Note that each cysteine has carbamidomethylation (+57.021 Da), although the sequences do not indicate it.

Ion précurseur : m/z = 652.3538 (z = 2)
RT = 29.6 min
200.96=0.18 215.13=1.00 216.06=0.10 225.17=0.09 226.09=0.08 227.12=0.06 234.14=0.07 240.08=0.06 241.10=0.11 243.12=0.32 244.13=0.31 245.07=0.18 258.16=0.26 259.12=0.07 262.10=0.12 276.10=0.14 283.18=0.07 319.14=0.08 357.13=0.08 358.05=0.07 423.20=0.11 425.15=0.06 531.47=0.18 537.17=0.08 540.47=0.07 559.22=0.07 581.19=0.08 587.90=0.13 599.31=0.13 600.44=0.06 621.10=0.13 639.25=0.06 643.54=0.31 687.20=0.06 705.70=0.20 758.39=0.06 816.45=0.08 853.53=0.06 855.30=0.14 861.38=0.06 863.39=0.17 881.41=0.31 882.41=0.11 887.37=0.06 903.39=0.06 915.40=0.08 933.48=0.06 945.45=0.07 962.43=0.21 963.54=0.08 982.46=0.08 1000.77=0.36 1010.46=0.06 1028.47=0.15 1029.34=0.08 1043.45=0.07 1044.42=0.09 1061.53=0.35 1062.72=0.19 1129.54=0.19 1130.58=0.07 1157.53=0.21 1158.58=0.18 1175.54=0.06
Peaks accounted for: 276.10 -> y2, 423.20 -> y3, 537.17 -> y4, 861.38 -> y7, 962.43 -> y8, 1061.53 -> y9, 531.47 -> y9++, 587.90 -> y10++, 243.12 -> b2, 599.31 -> b5, 881.41 -> b8, 1028.47 -> b9, 1157.53 -> b10, 258.16 -> y2-H2O, 945.45 -> y8-NH3, 1043.45 -> y9-H2O, 1044.42 -> y9-NH3, 225.17 -> b2-H2O, 425.15 -> b4-H2O, 863.39 -> b8-H2O, 1010.46 -> b9-H2O, 215.13 -> a2, 853.53 -> a8, 1129.54 -> a10, 643.54 -> p-H2O++, 600.44 -> b5 M+1, 882.41 -> b8 M+1, 963.54 -> y8 M+1, 1029.34 -> b9 M+1, 1062.72 -> y9 M+1, 1158.58 -> b10 M+1
What it could be: {"EIVTRPANFEK": "99%"}
Calculated mass: 1302.6932 Da
Error: -0.1 ppm
Cleavages seen: 9 of 10
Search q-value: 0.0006
Protein: Nitrogen regulatory PII-like protein (nrgB, Q07428)
Protein positions: 9-19
Species: Bacillus subtilis
Measured neutral mass: 1302.693 Da
Cleavage: one end was not made by the enzyme

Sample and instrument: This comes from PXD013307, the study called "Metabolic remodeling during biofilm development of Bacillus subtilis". Sample from Bacillus subtilis subsp. subtilis NCIB 3610 = ATCC 6051 = DSM 10. Conditions of this sample: strain: NCIB 3610; material: pellicle biofilm cells; time: 28 h. Proteins were subjected to digestion with trypsin. The fragmentation method was HCD. Fragment masses are of low resolution, good to about 0.5 m/z.